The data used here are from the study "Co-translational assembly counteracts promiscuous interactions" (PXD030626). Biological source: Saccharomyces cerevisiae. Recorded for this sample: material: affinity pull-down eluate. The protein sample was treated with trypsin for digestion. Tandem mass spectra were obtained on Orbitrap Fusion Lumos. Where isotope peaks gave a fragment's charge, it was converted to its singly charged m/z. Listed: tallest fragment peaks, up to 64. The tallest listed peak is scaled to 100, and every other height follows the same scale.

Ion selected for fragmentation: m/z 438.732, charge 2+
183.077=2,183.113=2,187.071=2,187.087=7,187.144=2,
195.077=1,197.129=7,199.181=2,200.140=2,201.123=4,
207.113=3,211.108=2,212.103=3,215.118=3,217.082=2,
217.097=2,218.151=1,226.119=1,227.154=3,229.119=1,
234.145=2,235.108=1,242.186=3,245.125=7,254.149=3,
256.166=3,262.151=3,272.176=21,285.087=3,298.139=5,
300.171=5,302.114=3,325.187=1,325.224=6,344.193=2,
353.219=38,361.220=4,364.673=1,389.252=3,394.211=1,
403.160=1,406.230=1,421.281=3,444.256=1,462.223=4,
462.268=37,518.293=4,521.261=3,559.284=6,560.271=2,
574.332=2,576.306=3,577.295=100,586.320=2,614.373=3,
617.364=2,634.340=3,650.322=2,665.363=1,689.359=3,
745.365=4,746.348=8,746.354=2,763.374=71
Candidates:
#1 IWDTVSR - 0.98
Formula: C39H61N11O12 | Cleavages seen: 5 of 6 | Organism: Saccharomyces cerevisiae | Precursor neutral mass: 875.449 Da | Order not fixed by the main ion series: S6-R7
Identified fragments: 183.11 is internal TV-18, 201.12 is internal TV, 217.08 is internal DT, 245.13 is y2-17, 262.15 is y2, 272.18 is a2, 300.17 is b2, 302.11 is internal WD, 344.19 is y3-17, 361.22 is y3, 403.16 is internal WDT, 444.26 is y4-18, 462.27 is y4, 559.28 is y5-18, 560.27 is y5-17, 577.30 is y5, 745.37 is y6-18, 746.35 is y6-17, 763.37 is y6